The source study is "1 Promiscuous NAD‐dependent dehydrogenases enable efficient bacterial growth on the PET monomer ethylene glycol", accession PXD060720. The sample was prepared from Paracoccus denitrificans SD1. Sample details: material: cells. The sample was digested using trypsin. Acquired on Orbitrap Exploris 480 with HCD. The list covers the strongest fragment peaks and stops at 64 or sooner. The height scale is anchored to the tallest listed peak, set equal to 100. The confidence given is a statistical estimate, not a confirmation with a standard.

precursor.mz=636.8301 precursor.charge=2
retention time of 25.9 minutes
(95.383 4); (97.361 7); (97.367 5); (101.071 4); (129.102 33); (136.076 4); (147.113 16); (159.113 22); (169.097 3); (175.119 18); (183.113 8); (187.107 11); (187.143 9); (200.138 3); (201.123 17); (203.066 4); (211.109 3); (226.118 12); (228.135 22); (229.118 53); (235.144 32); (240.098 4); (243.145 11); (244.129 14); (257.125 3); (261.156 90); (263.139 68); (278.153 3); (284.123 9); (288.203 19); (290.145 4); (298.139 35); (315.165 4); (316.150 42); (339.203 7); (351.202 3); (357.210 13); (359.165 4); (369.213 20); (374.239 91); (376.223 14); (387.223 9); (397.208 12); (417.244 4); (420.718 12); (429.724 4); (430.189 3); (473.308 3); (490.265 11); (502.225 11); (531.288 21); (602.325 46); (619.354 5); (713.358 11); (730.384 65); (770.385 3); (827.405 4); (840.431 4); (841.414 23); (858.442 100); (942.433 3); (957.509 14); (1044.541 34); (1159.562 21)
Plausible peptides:
#1 IDSVQQANELR [confident, 99%]
Modified residues: none
Error: -1.0 ppm
Explained intensity: 55%
Backbone bonds with an ion: 10 of 10
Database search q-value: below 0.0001
Order taken from the database: none
Fragment ions: 101.071 -> immonium Q; 159.113 -> internal-SV-CO; 169.097 -> internal-SV-H2O; 175.119 -> y1; 187.107 -> internal-SV; 200.138 -> internal-VQ-CO; 201.123 -> a2; 203.066 -> internal-DS; 211.109 -> b2-H2O; 228.135 -> internal-VQ; 229.118 -> b2; 257.125 -> internal-QQ; 288.203 -> y2; 298.139 -> b3-H2O; 315.165 -> internal-SVQ; 316.150 -> b3; 397.208 -> b4-H2O; 417.244 -> y3; 420.718 -> y7-H2O^2+; 429.724 -> y7^2+; 430.189 -> internal-DSVQ; 531.288 -> y4; 602.325 -> y5; 713.358 -> y6-NH3; 730.384 -> y6; 840.431 -> y7-H2O; 841.414 -> y7-NH3; 858.442 -> y7; 957.509 -> y8; 1044.541 -> y9; 1159.562 -> y10